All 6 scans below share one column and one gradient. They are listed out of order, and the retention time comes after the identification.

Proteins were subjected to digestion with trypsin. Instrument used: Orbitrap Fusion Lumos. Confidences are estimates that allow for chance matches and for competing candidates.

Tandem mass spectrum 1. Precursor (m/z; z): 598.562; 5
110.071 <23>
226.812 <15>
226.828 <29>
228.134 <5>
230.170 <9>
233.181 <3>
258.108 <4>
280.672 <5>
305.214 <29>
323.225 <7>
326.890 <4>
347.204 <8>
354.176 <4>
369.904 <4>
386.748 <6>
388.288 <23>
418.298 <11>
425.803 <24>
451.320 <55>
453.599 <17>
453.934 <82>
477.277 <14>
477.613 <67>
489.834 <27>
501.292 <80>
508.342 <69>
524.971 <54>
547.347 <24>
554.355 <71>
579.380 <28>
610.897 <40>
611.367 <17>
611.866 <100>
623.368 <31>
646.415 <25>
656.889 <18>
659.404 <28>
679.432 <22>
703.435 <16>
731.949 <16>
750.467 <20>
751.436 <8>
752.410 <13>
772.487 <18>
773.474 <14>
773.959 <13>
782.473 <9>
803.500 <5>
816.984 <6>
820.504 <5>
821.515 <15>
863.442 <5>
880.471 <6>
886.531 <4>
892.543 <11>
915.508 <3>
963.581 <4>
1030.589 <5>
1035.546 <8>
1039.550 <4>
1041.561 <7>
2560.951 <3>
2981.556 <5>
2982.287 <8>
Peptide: [TMTpro]-LK[TMTpro]QELANGTLK[TMTpro]QEN[Deamidated]GK[TMTpro]
Match probability: 99%
Matched peaks:
305.214: cleaved tag
418.298: b1
425.803: b2++
451.320: y1
489.834: b3++
508.342: y2
554.355: b4++
610.897: b5++
623.368: y3
646.415: b6++
656.889: y6++
703.435: b7++
731.949: b8++
752.410: y4
773.474: b9-H2O++
773.959: b9-NH3++
782.473: b9++
803.500: internal K[TMTpro]QEL
863.442: y5-NH3
880.471: y5
Retention time: 61.9 min

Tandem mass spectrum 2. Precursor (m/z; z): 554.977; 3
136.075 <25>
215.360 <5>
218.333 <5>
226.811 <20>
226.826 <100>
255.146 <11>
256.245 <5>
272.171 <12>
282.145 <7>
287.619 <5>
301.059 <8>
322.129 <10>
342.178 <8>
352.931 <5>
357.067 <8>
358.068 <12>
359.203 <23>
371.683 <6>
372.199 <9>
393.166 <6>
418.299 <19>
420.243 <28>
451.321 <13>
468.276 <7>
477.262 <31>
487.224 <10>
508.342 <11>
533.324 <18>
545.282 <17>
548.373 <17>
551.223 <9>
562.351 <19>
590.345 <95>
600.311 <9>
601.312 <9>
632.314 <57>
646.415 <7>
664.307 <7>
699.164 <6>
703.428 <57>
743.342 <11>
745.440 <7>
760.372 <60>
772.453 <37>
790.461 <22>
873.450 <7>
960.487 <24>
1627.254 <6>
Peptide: [TMTpro]-N[Deamidated]GLLSIQSWSPR
Match probability: 99%
Matched peaks:
255.146: y2-NH3
272.171: y2
342.178: y3-NH3
359.203: y3
371.683: y6-H2O++
420.243: b1
477.262: b2
545.282: y4
562.351: a3
590.345: b3
632.314: y5
703.428: b4
743.342: y6-NH3
760.372: y6
772.453: b5-H2O
790.461: b5
873.450: y7
960.487: y8
Retention time: 81.2 min

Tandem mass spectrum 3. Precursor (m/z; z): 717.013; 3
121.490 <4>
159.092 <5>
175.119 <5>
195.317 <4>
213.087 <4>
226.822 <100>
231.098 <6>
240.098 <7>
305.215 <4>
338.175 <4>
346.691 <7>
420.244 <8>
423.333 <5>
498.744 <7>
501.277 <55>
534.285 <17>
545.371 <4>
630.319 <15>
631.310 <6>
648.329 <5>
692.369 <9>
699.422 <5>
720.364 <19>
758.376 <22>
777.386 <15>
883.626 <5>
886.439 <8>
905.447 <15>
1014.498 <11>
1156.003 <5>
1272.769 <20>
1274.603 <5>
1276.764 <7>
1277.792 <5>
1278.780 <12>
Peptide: [TMTpro]-N[Deamidated]NWGQTEQQQEPSAAR
Match probability: 90%
Other possibilities: [TMTpro]-NN[Deamidated]WGQTEQQQEPSAAR (10%)
Matched peaks, taking the likeliest candidate:
159.092: Imm-W
175.119: y1
213.087: internal TE-H2O
231.098: internal TE
305.215: cleaved tag
420.244: b1
498.744: y9-H2O++
501.277: y5
534.285: b2
630.319: y6
692.369: a3
720.364: b3
758.376: y7
777.386: b4
886.439: y8
905.447: b5
1014.498: y9
Retention time: 41.8 min

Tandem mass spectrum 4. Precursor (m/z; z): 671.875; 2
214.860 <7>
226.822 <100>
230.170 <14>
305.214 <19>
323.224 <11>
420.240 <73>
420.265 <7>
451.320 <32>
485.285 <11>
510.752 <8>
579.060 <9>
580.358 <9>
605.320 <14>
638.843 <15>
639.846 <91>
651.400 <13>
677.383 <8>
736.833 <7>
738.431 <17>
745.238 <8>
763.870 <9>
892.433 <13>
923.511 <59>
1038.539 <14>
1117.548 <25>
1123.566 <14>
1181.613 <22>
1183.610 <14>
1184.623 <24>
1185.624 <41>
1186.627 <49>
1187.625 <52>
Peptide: [TMTpro]-N[Deamidated]GQSAEK[TMTpro]
Match probability: 99%
Matched peaks:
305.214: cleaved tag
420.240: b1
451.320: y1
580.358: y2
605.320: b3
651.400: y3
738.431: y4
892.433: b6
923.511: y6
Retention time: 30.6 min

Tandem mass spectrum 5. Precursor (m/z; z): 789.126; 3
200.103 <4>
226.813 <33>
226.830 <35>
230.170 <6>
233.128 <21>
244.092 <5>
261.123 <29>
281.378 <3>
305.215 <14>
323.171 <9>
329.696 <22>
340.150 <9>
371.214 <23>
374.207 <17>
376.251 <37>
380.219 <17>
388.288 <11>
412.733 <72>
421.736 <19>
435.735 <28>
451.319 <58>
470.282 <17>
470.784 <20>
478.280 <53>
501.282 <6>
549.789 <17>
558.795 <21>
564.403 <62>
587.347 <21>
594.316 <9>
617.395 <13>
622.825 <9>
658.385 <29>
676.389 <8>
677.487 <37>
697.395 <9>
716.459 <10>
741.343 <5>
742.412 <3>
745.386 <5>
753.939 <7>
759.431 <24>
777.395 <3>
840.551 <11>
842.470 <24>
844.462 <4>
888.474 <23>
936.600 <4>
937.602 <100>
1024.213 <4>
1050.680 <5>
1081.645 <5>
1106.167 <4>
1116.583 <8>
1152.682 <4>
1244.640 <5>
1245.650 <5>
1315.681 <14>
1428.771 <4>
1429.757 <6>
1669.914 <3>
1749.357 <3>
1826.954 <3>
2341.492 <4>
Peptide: [TMTpro]-APNATT[Formyl]IDAGAIPYLLK[TMTpro]
Match probability: 90%
Matched peaks:
200.103: internal AGA
233.128: internal PY-CO
244.092: internal DAG
261.123: internal PY
305.215: cleaved tag
374.207: internal IPY
376.251: b1
451.319: y1
564.403: y2
587.347: b3
658.385: b4
677.487: y3
742.412: b5-NH3
759.431: b5
840.551: y4
888.474: b6
937.602: y5
1050.680: y6
1116.583: b8
1244.640: b10
1245.650: b10 M+1
1315.681: b11
1428.771: b12
Retention time: 87.1 min

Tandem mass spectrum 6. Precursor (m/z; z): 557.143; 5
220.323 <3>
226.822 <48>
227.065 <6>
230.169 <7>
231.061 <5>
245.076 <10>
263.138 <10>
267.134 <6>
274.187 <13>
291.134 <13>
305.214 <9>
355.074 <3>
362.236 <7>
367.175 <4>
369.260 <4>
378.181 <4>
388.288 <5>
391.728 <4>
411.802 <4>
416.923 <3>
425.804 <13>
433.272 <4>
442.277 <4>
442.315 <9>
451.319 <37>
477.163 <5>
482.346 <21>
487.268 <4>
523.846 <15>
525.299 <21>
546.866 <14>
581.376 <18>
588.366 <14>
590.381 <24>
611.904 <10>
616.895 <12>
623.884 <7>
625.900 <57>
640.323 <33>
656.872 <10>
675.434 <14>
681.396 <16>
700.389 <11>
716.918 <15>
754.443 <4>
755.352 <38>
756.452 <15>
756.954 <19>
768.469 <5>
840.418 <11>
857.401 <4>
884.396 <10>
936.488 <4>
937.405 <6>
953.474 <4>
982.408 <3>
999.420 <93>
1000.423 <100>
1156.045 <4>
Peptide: [TMTpro]-K[TMTpro]LIESAVAN[Deamidated]AEYK[TMTpro]K[TMTpro]
Match probability: 99%
Matched peaks:
305.214: cleaved tag
369.260: b1++
425.804: b2++
442.315: y2++
451.319: y1
482.346: b3++
523.846: y3++
546.866: b4++
581.376: b5-H2O++
588.366: y4++
590.381: b5++
616.895: b6-H2O++
623.884: y5++
625.900: b6++
675.434: b7++
681.396: y6++
716.918: y7++
768.469: b9++
Retention time: 63.5 min